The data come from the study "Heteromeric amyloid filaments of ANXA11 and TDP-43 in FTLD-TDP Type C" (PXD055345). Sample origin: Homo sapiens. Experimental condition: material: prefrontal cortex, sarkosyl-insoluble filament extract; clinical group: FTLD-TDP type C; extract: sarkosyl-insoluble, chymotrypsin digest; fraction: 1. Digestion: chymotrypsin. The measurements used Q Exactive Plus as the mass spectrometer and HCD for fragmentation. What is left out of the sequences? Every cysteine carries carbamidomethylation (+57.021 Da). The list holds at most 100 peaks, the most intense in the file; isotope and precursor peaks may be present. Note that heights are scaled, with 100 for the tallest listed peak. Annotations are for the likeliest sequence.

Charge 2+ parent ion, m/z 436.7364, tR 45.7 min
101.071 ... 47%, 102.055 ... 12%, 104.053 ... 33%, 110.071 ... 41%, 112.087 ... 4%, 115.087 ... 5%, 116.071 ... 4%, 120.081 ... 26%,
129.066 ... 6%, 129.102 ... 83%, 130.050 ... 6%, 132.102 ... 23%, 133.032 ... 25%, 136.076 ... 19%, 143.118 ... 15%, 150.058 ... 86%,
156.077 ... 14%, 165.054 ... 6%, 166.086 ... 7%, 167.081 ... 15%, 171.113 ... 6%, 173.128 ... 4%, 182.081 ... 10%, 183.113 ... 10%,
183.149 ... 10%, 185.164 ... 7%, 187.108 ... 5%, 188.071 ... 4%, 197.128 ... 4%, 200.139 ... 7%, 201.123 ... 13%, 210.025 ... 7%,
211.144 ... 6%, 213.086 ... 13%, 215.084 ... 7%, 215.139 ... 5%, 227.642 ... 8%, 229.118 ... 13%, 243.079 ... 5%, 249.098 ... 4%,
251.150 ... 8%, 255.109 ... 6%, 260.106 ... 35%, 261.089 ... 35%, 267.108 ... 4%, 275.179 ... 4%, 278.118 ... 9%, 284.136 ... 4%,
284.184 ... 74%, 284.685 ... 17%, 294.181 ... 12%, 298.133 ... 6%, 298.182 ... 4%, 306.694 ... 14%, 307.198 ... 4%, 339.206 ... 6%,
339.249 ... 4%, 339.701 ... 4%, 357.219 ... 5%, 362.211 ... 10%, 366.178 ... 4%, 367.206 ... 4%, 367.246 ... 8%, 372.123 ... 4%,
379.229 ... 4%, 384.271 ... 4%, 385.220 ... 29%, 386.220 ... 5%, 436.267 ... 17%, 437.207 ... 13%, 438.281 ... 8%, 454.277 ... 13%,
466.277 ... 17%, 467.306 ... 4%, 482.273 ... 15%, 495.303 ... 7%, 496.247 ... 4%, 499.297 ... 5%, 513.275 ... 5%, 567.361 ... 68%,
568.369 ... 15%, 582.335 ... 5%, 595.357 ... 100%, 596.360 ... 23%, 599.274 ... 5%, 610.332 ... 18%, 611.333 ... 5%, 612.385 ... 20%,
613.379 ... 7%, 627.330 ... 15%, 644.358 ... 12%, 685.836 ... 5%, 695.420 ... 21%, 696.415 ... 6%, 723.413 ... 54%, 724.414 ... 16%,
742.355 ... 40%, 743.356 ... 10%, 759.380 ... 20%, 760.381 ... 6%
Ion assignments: y(1) 150.058, y(2) 278.118, y(5) 644.358, y(6) 759.380, b(2) 229.118, b(3) 385.220, b(4) 482.273, b(5) 595.357, b(5)(2+) 298.182, b(6) 723.413, b(6)(2+) 362.211, y(2)-18 260.106, y(2)-17 261.089, y(5)-17 627.330, y(6)-17 742.355, b(3)-18 367.206, a(2) 201.123, a(4) 454.277, a(5) 567.361, a(6) 695.420, internal PIQ 339.206, internal RPI 367.246, internal RPIQ 495.303, imm(Q) 101.071, imm(M) 104.053, imm(R-17) 112.087, b(3) iso1 386.220, a(5) iso1 568.369, b(5) iso1 596.360, b(6) iso1 724.414, y(6)-17 iso1 743.356, y(6) iso1 760.381
Match: LDRPIQM
Match confidence: fair, 80%
Alternative assignments: DRLPLQM (speculative, 15%)